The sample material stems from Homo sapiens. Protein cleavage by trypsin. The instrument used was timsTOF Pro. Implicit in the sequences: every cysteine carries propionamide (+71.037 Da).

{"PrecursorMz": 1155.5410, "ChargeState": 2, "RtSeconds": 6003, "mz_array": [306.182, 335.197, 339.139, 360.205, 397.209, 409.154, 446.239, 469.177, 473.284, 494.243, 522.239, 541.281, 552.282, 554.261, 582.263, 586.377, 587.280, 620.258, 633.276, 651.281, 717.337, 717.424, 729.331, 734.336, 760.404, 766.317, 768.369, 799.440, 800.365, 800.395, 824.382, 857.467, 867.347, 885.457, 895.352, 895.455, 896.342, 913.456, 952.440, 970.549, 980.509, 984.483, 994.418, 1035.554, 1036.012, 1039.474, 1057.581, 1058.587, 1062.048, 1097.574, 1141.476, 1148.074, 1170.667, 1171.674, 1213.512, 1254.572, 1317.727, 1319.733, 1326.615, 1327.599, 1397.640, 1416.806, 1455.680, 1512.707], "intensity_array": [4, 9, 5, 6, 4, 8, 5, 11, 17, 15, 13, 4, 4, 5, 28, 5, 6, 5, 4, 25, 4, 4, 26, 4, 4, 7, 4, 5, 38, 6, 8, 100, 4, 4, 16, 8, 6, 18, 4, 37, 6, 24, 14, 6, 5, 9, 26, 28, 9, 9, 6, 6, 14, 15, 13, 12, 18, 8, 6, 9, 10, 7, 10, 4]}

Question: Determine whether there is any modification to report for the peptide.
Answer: Yes, it carries cyclisation to pyroglutamate on the N-terminus.

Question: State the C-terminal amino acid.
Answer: The residue is lysine (K).

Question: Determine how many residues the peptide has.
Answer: 20 residues.

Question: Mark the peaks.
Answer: y3 +STK = 335.197, y7 = 824.382, y8 +Q = 952.440, y9 +S = 1039.474, y10 +C = 1213.512, y11 +I = 1326.615, y12 +A = 1397.640, b4 = 469.177, b5 +L = 582.263, b6 +F = 729.331, b7 +A = 800.365, b8 +L = 913.456, b9 +A = 984.483, b10 +I = 1097.574, b8-18 = 895.455, b11-17 = 1254.572, a8 = 885.457

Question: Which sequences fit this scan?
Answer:
1. (pyro)-QEPMLFALAICSQCSDISTK [firm]
Likely also present: GMYGIENEVFLSLPCILNAR, charge 2, m/z 1155.58; its peaks: b4 = 409.154, y4 = 473.284, b5 = 522.239, b6 = 651.281, y7 = 857.467, y8 = 970.549, y9 = 1057.581, y10 = 1170.667, y12 = 1416.806